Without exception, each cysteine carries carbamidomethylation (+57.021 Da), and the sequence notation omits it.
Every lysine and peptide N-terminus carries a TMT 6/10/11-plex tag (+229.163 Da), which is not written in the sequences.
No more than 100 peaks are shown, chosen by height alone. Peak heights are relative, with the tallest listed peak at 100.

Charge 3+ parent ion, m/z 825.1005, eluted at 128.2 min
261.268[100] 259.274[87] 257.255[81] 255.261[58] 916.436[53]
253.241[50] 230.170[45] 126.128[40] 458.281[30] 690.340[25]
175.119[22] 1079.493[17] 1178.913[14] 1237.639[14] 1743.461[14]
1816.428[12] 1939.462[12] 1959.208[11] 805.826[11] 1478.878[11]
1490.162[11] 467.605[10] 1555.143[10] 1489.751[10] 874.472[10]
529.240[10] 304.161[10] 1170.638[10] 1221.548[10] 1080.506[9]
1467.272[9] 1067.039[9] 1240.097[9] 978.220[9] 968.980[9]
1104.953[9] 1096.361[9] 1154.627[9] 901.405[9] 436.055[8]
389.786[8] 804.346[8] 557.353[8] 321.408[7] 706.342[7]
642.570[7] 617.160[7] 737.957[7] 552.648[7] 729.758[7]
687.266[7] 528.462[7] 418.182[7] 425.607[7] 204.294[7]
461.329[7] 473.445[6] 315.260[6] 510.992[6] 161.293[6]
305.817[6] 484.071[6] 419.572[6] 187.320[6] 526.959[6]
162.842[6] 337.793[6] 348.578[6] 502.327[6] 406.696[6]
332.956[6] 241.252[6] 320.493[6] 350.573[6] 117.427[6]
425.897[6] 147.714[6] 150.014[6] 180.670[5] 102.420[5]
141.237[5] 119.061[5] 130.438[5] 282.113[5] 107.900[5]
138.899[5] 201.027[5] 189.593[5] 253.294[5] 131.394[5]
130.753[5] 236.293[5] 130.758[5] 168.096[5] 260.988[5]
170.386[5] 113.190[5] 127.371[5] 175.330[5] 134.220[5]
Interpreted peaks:
- tag reporter, 126.128
- y1+, 175.119
- tag ion, 230.170
- y2+, 304.161
- a1+, 315.260
- b2+, 458.281
- b3+, 557.353
- y6+, 690.340
- b6+, 874.472
- y8+, 916.436
- y9+, 1079.493
Leading candidate: LDVTSEYKYPEGSLEER - 90%
PTMs: only the fixed ones | Precursor error: +0.3 ppm | Matched intensity: 21% | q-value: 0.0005 | Organism: Mytilus galloprovincialis | Order not fixed by the main ion series: L1-D2, T4-E6, Y7-K8, P10-E11, G12-E15

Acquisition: This sample is of Mytilus galloprovincialis origin. Proteins were subjected to digestion with trypsin. The instrument used was LTQ Orbitrap Elite.